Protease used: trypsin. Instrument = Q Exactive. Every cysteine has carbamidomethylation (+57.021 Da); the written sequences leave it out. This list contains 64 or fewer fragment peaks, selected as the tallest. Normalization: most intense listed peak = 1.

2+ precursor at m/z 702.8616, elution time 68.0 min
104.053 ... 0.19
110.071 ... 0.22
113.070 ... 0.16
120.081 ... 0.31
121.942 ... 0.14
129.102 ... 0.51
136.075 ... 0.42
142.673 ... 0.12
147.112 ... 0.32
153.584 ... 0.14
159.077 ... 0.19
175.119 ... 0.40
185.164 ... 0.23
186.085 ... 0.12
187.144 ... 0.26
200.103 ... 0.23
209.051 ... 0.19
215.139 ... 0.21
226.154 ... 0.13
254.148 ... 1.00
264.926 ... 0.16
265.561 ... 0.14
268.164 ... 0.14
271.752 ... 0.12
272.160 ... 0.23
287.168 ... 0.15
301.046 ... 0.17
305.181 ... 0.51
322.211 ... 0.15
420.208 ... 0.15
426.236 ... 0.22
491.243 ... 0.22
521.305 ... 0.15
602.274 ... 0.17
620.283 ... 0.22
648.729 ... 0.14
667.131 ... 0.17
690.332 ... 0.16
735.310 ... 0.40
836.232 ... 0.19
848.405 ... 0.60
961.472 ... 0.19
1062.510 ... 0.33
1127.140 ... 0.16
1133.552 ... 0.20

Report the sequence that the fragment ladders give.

A precursor at m/z 702.8616 with charge 2+ means a neutral mass of 1403.709 Da.

The y-ion series, read from the C-terminus, with a start of 19.018 (water plus a proton):
y1 147.112: +128.094 = K
y3 305.181: +158.069 = tentatively A + S, or G + T, order unknown
y4 420.208: +115.027 = D
y5 491.243: +71.035 = A
y6 620.283: +129.040 = E
y7 735.310: +115.027 = D
y8 848.405: +113.095 = L/I
y9 961.472: +113.067 = L/I
y10 1062.510: +101.038 = T
y11 1133.552: +71.042 = A
Subtract the last y ion from the whole peptide (MH+): 271.16 = residues left unassigned

b series read N-terminus first; origin at a proton (1.007):
b2 159.077: +158.070 = tentatively A + S, or G + T, order unknown
b3 272.160: +113.083 = L/I

That gives [158.070]LATLLDEAD[158.069]K; these steps do not settle the rest. L is written for L/I.

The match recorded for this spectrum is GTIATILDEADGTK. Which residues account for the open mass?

GT accounts for the 158.070 gap (calc. 158.069).
GT accounts for the 158.069 gap (calc. 158.069).
Whole peptide: calculated 1403.714 Da, measured 1403.709.

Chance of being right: 99%
Marked peaks:
254.148 → b3-H2O
848.405 → y8
305.181 → y3
129.102 → y1-H2O
735.310 → y7
1062.510 → y10
147.112 → y1
187.144 → internal TI-CO
272.160 → b3
426.236 → b5-H2O
491.243 → y5
620.283 → y6
215.139 → internal TI
1133.552 → y11
159.077 → b2
961.472 → y9
602.274 → y6-H2O
420.208 → y4
287.168 → y3-H2O